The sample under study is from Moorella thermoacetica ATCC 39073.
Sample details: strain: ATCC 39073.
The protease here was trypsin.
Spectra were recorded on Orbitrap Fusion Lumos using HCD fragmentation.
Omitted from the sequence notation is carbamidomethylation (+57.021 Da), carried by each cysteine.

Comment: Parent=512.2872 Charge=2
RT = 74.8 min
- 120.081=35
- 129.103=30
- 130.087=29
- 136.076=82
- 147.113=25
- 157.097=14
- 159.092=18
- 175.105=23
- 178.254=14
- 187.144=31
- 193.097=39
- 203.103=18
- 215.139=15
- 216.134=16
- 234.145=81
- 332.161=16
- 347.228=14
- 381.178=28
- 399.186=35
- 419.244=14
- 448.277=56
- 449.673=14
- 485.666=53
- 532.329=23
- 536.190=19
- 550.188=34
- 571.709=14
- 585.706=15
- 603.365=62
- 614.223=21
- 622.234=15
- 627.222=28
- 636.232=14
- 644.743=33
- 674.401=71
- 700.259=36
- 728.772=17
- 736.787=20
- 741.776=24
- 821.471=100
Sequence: TTFAALMIR, 0.99
Chemical formula: C46H78N12O12S | Precursor mass error: +1.5 ppm | Matched intensity: 29% | Neutral mass: 1022.560 Da
Marked peaks:
imm F 120.081
a2 175.105
b2 203.103
b3-18 332.161
y3 419.244
y4 532.329
y5 603.365
y6 674.401
y7 821.471